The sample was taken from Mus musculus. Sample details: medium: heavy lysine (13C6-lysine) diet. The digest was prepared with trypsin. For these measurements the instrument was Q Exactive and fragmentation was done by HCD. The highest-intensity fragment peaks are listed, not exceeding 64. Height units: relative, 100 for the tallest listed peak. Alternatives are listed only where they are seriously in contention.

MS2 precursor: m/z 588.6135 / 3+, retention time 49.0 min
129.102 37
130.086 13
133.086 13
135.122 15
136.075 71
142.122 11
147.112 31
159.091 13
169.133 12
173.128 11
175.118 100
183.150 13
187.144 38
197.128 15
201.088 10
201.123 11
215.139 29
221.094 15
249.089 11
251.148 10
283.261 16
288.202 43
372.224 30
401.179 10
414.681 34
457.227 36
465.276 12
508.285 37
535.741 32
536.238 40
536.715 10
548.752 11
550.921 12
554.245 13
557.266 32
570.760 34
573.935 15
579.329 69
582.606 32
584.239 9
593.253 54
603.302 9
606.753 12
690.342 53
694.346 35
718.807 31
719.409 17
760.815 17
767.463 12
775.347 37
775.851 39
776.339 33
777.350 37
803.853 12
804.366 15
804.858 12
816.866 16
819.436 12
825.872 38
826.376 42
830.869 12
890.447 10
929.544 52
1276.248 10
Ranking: {"LTIYNANIEDAGIYR, carrying a calcium ion in place of two protons (+37.947 Da) at an undetermined site": "fairly confident"}
From protein: Neural cell adhesion molecule 2 (Ncam2, O35136); Protein positions: 78-92; Neutral mass: 1762.819 Da
Ion assignments:
* 136.075 = immonium Y
* 175.118 = y1
* 187.144 = a2
* 197.128 = b2-H2O
* 215.139 = b2
* 508.285 = y4
* 550.921 = y14(3+)
* 579.329 = y5
* 582.606 = p-H2O(3+)
* 694.346 = y6
* 718.807 = y12(2+)
* 775.347 = y13(2+)
* 775.851 = y13(2+) 13C
* 816.866 = y14-H2O(2+)
* 825.872 = y14(2+)
* 826.376 = y14(2+) 13C